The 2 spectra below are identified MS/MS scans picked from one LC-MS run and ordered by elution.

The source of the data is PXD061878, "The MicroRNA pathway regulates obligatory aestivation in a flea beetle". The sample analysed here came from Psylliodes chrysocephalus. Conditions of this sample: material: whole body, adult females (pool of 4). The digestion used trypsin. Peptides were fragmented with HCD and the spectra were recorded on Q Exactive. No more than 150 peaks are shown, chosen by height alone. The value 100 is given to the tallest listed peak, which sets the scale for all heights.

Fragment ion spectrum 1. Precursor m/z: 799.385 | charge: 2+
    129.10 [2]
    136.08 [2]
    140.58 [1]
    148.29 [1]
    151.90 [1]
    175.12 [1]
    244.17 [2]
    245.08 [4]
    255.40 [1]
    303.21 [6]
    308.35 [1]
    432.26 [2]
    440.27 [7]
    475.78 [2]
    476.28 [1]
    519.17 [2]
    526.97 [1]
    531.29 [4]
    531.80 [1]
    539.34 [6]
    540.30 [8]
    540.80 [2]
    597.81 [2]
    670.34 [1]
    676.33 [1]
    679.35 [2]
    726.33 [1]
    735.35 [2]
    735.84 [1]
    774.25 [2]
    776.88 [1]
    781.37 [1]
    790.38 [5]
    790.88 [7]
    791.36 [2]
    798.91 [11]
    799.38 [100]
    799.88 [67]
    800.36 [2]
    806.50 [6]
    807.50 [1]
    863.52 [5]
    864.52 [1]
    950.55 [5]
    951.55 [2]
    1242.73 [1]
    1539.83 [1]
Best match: (-17.03)-QEYDESGPGIVHRK 0.99
PTMs: cyclisation to pyroglutamate on the N-terminus | Molecular formula: C69H104N20O24 | Backbone bonds with an ion: 10 of 13 | Order taken from the database: Q1-E2, P8-I10
Assigned peaks: 129.10 = y1-18, 136.08 = immonium Y, 245.08 = int(DE), 303.21 = y2, 432.26 = y8^2, 440.27 = y3, 475.78 = y9^2, 476.28 = y9^2 13C, 519.17 = b4, 531.29 = y10-18^2, 539.34 = y4, 540.30 = y10^2, 540.80 = y10^2 13C, 597.81 = y11^2, 670.34 = y12-18^2, 679.35 = y12^2, 726.33 = b13^2, 735.35 = y13-17^2, 774.25 = b7-18, 790.38 = precursor-18^2, 790.88 = precursor-18^2 13C, 799.38 = precursor^2, 799.88 = precursor^2 13C, 806.50 = y7, 807.50 = y7 13C, 863.52 = y8, 864.52 = y8 13C, 950.55 = y9, 951.55 = y9 13C

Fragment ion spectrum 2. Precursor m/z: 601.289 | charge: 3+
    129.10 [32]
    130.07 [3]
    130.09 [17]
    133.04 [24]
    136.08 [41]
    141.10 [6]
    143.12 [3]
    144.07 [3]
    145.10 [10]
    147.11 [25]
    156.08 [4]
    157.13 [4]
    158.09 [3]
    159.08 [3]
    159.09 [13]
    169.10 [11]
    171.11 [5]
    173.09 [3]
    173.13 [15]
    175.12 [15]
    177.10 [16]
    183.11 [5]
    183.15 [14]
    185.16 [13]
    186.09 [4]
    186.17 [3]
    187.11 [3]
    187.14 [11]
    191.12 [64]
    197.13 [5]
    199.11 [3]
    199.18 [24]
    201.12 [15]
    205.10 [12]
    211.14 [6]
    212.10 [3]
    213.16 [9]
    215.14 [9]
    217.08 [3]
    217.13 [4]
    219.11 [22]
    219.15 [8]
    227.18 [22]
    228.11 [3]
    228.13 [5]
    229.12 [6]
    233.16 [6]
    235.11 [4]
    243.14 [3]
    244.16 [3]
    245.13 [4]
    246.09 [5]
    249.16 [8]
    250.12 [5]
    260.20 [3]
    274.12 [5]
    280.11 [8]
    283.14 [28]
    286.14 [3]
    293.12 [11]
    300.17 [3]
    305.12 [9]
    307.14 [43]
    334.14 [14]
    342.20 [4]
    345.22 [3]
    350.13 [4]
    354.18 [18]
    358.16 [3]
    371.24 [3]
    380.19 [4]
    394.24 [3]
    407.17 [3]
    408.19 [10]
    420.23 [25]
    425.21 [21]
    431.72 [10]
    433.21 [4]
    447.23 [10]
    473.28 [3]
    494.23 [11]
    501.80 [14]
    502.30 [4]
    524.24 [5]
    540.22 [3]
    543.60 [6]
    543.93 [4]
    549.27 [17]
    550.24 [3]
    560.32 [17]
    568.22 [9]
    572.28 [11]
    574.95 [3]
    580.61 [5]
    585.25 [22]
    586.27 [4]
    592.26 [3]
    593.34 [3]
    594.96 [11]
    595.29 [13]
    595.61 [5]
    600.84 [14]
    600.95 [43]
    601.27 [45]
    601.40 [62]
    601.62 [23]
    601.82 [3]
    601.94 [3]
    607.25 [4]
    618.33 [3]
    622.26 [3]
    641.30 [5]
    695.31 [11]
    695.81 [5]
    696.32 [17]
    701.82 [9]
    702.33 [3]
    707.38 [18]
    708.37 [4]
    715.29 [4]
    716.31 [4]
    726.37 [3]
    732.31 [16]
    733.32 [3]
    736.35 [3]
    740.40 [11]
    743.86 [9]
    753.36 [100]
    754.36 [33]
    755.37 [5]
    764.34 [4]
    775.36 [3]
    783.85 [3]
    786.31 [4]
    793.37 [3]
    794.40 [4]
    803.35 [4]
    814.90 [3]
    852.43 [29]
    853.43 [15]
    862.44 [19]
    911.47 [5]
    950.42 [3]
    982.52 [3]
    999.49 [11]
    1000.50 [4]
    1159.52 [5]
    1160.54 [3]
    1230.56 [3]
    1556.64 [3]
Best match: AFPANAAC(+57.02)FVGFELC(+57.02)K 0.90
PTMs: carbamidomethylation on C8 and carbamidomethylation on C15 | Molecular formula: C82H120N20O22S2 | Backbone bonds with an ion: 10 of 15 | Order taken from the database: A1-F2, P3-A6, G11-F12
Assigned peaks: 129.10 = y1-18, 130.09 = y1-17, 133.04 = immonium C(cam), 147.11 = y1, 191.12 = a2, 219.11 = b2, 283.14 = int(PAN), 307.14 = y2, 334.14 = int(GFE), 354.18 = int(PANA), 407.17 = int(C(+57.02)FV), 420.23 = y3, 425.21 = int(PANAA), 447.23 = int(GFEL), 549.27 = y4, 572.28 = b6, 585.25 = int(PANAAC(+57.02)), 595.29 = precursor-18^3, 753.36 = y6, 754.36 = y6 13C, 755.37 = y6 13C2, 775.36 = a8, 783.85 = y14-17^2, 786.31 = b8-17, 803.35 = b8, 852.43 = y7, 853.43 = y7 13C, 950.42 = b9, 999.49 = y8, 1000.50 = y8 13C, 1159.52 = y9, 1230.56 = y10